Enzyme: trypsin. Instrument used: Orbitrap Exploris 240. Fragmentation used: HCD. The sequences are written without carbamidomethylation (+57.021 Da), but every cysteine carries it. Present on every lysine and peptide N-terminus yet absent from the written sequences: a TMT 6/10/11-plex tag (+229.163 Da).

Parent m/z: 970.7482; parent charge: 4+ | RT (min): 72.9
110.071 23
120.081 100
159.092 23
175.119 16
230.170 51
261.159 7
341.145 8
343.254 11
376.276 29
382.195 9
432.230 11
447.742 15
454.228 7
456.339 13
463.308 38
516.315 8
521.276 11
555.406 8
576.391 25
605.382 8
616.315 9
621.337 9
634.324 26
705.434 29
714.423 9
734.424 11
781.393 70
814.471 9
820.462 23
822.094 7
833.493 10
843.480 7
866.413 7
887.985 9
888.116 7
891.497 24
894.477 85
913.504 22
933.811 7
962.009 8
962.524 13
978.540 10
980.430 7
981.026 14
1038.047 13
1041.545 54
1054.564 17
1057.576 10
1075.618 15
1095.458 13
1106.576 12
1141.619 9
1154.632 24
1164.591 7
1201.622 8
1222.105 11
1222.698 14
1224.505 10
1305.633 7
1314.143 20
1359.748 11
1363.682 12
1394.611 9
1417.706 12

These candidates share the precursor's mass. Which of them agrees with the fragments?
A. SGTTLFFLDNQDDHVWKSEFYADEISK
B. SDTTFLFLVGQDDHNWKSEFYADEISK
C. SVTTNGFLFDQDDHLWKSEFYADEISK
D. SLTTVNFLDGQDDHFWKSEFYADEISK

B; SDTTFLFLVGQDDHNWKSEFYADEISK. Matches among the b and y ions: 11 for A, 21 for B, 11 for C and 11 for D.

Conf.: 99%
Peak assignments: immonium H (110.071), immonium F (120.081), immonium W (159.092), tag ion (230.170), int(FL) (261.159), y1+ (376.276), b2+ (432.230), y2+ (463.308), y3+ (576.391), b4-H2O+ (616.315), b4+ (634.324), y4+ (705.434), b5+ (781.393), y5+ (820.462), y11++ (887.985), y6+ (891.497), b6+ (894.477), y12++ (981.026), y13++ (1038.047), b7+ (1041.545), y7+ (1054.564), y14++ (1106.576), b8+ (1154.632), y8+ (1201.622), y18-NH3++ (1305.633), y18++ (1314.143), y19++ (1363.682), y10+ (1417.706)